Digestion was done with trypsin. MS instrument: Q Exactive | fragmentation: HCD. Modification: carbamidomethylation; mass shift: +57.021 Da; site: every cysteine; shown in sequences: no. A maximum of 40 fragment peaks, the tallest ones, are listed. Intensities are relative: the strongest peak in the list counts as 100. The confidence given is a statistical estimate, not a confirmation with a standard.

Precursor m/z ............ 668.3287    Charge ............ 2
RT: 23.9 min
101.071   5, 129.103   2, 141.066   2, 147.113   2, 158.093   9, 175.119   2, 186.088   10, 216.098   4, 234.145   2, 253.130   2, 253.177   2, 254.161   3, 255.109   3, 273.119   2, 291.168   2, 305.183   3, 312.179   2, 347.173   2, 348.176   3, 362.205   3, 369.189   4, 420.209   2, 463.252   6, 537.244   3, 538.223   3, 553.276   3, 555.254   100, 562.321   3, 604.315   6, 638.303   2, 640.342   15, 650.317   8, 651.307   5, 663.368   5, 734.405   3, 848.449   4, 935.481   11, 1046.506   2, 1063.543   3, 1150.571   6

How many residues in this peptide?
The peptide is 14 residues long.

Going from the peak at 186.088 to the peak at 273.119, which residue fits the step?
Spacing 87.031 -> serine (S), residue mass 87.032.

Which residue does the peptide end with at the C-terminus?
Lysine, K.

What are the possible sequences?
NASQSNATVTGASK (99%)

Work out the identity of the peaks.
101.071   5 imm. Q, 129.103   2 y1-H2O, 141.066   2 none, 147.113   2 y1, 158.093   9 a2, 175.119   2 none, 186.088   10 b2, 216.098   4 internal GAS, 234.145   2 y2, 253.130   2 none, 253.177   2 none, 254.161   3 none, 255.109   3 b3-H2O, 273.119   2 b3, 291.168   2 none, 305.183   3 y3, 312.179   2 none, 347.173   2 none, 348.176   3 none, 362.205   3 y4, 369.189   4 none, 420.209   2 none, 463.252   6 y5, 537.244   3 none, 538.223   3 none, 553.276   3 none, 555.254   100 none, 562.321   3 y6, 604.315   6 none, 638.303   2 none, 640.342   15 none, 650.317   8 none, 651.307   5 none, 663.368   5 y7, 734.405   3 y8, 848.449   4 y9, 935.481   11 y10, 1046.506   2 y11-NH3, 1063.543   3 y11, 1150.571   6 y12

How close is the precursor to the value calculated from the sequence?
From the calculated m/z, 668.3286, an error of +0.2 ppm follows.

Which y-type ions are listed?
y1, y2, y3, y4, y5, y6, y7, y8, y9, y10, y11 and y12.